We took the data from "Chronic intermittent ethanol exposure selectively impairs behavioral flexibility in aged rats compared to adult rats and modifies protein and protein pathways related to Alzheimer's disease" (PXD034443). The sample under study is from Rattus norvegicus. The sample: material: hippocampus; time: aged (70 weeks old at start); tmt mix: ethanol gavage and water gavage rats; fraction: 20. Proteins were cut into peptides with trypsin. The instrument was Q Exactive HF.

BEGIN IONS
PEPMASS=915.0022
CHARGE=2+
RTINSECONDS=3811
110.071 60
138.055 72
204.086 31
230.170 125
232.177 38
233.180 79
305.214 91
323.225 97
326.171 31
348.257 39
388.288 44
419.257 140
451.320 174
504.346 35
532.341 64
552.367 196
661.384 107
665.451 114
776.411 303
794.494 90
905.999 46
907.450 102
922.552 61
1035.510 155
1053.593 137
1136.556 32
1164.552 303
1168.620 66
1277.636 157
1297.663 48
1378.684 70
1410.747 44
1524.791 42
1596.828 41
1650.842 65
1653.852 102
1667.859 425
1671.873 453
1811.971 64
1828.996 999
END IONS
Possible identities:
- [+304.2071]-NLEDMQEITK[+304.2071], confident
Calculated mass: 1827.9897 Da
Error: +0.1 ppm
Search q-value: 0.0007
Protein match: Protein NDRG4 (Ndrg4, Q9Z2L9)
Protein positions: 52-61
Taxon: Rattus norvegicus
Peak labels: y_1 = 451.320, y_2 = 552.367, y_3 = 665.451, y_4 = 794.494, y_5 = 922.552, y_6 = 1053.593, y_7 = 1168.620, y_8 = 1297.663, y_9 = 1410.747, b_1 = 419.257, b_2 = 532.341, b_3 = 661.384, b_4 = 776.411, b_5 = 907.450, b_6 = 1035.510, b_7 = 1164.552, b_8 = 1277.636, b_9 = 1378.684, a_2 = 504.346, a_7 = 1136.556, p-H2O++ = 905.999, p = 1828.996, whole tag = 305.214